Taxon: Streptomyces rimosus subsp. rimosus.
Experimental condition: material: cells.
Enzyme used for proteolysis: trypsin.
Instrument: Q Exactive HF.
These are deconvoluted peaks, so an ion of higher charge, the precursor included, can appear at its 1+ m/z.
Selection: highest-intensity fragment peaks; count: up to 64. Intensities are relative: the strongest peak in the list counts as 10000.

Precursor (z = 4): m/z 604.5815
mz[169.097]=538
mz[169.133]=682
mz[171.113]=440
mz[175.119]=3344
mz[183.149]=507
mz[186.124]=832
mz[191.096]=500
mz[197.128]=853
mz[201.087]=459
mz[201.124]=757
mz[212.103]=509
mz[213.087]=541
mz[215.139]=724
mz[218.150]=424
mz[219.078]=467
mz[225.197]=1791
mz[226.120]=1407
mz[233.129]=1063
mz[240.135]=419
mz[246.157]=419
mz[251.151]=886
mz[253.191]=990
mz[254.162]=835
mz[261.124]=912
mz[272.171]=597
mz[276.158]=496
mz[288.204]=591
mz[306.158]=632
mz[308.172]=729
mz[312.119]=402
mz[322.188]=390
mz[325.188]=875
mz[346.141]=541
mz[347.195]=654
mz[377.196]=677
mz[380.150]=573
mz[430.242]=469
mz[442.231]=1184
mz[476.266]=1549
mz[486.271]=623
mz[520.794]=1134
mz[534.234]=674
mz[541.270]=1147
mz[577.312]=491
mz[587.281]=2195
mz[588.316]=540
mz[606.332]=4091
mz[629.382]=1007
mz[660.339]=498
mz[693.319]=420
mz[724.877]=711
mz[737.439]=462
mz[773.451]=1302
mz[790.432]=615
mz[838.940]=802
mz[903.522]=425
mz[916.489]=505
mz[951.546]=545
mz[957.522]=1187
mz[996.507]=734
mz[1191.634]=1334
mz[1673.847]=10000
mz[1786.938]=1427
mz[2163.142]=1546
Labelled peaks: 175.119 = y1 +R, 246.157 = y2 +A, 430.242 = y4 +PS, 1191.634 = y11, 724.877 = y13++ +EQ, 1673.847 = y15 +PQ, 1786.938 = y16 +L, 2163.142 = y20, 253.191 = b2 +[Delta:H(2)C(2)]-LL, 629.382 = b6, 225.197 = a2, 240.135 = APA internal, 306.158 = PAH internal, 322.188 = AHL internal, 377.196 = APAH internal, 476.266 = HLPQ internal
Possible sequences:
1. [Delta:H(2)C(2)]-LLAPAHLPQEQSQRPGHVPSAR [0.35]
Precursor neutral mass: 2414.297 Da